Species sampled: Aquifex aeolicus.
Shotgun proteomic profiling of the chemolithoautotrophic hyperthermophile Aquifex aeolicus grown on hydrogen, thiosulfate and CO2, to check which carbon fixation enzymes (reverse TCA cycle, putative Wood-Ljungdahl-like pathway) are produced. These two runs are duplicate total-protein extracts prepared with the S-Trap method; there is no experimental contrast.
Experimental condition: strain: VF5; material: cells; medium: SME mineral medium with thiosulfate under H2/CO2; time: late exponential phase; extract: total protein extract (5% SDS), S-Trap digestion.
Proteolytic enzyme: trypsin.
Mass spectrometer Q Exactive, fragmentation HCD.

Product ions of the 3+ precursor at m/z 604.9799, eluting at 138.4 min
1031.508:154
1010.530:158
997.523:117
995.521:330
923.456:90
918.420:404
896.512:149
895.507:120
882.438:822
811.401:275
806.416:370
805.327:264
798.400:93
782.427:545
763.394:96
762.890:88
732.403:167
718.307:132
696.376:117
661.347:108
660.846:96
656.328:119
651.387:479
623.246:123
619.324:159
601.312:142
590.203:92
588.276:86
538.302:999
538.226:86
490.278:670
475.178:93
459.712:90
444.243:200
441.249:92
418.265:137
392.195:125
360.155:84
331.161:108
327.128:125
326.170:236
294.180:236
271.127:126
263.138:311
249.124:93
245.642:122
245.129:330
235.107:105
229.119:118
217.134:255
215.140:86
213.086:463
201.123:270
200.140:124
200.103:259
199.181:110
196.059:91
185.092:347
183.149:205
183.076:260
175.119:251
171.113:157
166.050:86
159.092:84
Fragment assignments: [(294.180, "y(2) +FK"), (441.249, "y(3) +F"), (538.302, "y(4) +P"), (651.387, "y(5) +L"), (782.427, "y(6) +M"), (895.507, "y(7) +L"), (1010.530, "y(8) +D"), (201.123, "b(2) +IS"), (444.243, "b(4) +KD"), (656.328, "b(6) +PD"), (918.420, "b(8) +FD"), (459.712, "b(8)^2"), (1031.508, "b(9) +L"), (798.400, "y(13)-NH3^2"), (331.161, "internal SKD"), (360.155, "internal PDF"), (392.195, "internal PFF"), (475.178, "internal DPDF")]
Candidate: ISKDPDFDLMLPFFK
Est. probability: 0.99
Mods: none; Formula: C87H129N17O23S; Theoretical neutral mass: 1811.9168 Da; Error: +0.6 ppm; Bond coverage: 10 of 14; From protein: Gluconokinase (aq_288, O66641); Residues whose order the peaks leave open: I1-S2, K3-D4, P5-D6, F14-K15